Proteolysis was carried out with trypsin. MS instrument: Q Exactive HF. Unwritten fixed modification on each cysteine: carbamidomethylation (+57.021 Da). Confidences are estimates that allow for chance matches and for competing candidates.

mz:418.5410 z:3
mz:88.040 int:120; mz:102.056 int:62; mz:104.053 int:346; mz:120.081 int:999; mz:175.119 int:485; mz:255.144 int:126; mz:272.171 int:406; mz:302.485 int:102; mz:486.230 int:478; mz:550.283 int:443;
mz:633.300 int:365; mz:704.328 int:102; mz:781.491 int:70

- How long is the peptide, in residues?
  A total of 10 residues.

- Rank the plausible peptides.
  DRVDFAMFPR
How sure: 99%
Competing matches: -

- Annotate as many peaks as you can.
  175.119 y1, 272.171 y2, 550.283 y4, 486.230 b4, 633.300 b5, 704.328 b6, 255.144 y2-NH3, 88.040 a1, 104.053 M immonium, 120.081 F immonium